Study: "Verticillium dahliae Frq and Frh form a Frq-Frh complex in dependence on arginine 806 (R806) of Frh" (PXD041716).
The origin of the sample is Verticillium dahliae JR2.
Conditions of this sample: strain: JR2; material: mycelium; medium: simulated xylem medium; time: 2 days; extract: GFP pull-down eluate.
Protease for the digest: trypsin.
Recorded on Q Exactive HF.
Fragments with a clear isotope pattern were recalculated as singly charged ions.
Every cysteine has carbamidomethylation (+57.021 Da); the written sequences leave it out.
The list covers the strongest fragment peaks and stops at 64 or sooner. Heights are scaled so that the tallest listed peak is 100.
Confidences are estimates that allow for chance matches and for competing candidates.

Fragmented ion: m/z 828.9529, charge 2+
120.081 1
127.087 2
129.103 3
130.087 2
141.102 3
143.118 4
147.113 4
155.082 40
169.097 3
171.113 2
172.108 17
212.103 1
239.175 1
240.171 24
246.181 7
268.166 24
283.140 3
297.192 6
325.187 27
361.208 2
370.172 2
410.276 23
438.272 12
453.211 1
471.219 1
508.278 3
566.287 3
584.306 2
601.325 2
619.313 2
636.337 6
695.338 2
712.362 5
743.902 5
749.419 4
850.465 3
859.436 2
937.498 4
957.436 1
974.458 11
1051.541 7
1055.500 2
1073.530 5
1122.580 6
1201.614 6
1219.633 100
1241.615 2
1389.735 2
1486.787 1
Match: GLPGIPANSTLQFDVK
ID confidence: near certain
Alternative assignments: none in contention
Modified residues: none
Molecular formula: C75H121N19O23
Calculated mass: 1655.8883 Da
Precursor error: +1.8 ppm
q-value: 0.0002
Measured neutral mass: 1655.891 Da
Order not fixed by the main ion series: G1-L2
Fragment matches:
  1219.633 y11
  155.082 internal PG
  325.187 b4
  268.166 b3
  240.171 a3
  410.276 a5
  438.272 b5
  1051.541 y9
  246.181 y2
  297.192 a4
  1201.614 y11-H2O
  636.337 y5
  1122.580 y10
  743.902 y14^2+
  937.498 y8
  749.419 y6
  143.118 a2
  147.113 y1
  508.278 y4
  169.097 internal PA
  850.465 y7
  283.140 internal PAN
  141.102 internal PA-CO
  129.103 y1-H2O
  127.087 internal PG-CO
  584.306 internal PANSTL
  1389.735 y13
  370.172 internal PANS
  361.208 y3
  619.313 y5-NH3
  130.087 y1-NH3
  171.113 b2
  1486.787 y14
  471.219 internal PANST
  120.081 imm(F)